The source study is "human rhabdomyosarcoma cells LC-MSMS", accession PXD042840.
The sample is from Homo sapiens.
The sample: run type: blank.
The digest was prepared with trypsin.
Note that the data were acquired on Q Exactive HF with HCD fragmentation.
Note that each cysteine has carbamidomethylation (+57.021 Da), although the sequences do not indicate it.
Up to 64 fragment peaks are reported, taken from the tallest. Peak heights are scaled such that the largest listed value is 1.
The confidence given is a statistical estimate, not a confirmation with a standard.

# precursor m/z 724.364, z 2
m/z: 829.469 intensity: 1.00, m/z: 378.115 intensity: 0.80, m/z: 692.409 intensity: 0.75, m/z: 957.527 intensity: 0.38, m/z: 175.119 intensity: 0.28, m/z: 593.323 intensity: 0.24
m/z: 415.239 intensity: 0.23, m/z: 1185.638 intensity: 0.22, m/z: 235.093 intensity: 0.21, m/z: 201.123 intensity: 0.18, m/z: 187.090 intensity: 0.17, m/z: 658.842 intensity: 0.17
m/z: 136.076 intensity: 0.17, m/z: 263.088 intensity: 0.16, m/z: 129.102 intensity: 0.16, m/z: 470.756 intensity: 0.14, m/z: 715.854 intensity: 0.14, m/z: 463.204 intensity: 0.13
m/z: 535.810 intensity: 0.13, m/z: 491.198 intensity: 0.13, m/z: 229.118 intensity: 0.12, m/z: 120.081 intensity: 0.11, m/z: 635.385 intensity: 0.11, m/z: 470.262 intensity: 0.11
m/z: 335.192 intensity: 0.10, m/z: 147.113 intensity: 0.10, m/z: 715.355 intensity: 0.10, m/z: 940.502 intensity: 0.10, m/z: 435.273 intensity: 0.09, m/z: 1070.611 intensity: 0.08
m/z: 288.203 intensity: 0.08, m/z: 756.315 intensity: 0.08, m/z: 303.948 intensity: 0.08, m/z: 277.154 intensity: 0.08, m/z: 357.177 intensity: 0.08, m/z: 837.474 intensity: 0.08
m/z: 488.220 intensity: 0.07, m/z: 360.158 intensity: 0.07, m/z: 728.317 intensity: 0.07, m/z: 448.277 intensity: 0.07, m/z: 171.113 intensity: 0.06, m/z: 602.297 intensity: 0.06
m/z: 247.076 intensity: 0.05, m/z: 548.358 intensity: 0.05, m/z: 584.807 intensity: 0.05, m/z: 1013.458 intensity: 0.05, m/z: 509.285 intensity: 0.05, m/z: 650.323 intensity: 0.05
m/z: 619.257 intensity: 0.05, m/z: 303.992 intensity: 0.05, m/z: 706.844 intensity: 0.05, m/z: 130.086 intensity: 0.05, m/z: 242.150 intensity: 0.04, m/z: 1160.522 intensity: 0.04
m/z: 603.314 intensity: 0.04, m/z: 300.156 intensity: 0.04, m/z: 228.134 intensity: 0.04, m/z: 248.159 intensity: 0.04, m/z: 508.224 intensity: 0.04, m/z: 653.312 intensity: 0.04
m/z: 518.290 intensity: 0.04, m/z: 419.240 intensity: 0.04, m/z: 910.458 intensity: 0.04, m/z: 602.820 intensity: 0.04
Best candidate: MMDLQHGSLFLR
Probability: 99%
Share of listed intensity explained: 80%; Backbone bonds with an ion: 11 of 11; Source protein: L-lactate dehydrogenase A chain (LDHA, P00338); Protein positions: 62-73; Organism: Homo sapiens; Measured neutral mass: 1446.713 Da
Peak identities:
175.119	y1
288.203	y2
435.273	y3
548.358	y4
635.385	y5
692.409	y6
829.469	y7
415.239	y7++
957.527	y8
1070.611	y9
535.810	y9++
1185.638	y10
593.323	y10++
658.842	y11++
263.088	b2
378.115	b3
491.198	b4
619.257	b5
756.315	b6
1013.458	b9
1160.522	b10
940.502	y8-NH3
470.262	y8-H2O++
470.756	y8-NH3++
584.807	y10-NH3++
650.323	y11-NH3++
235.093	a2
463.204	a4
728.317	a6
715.355	p-H2O++
715.854	p-NH3++
201.123	int(SL)
229.118	int(DL)
242.150	int(LQ)
247.076	int(MD)
357.177	int(DLQ)
360.158	int(MDL)
488.220	int(MDLQ)
120.081	immonium F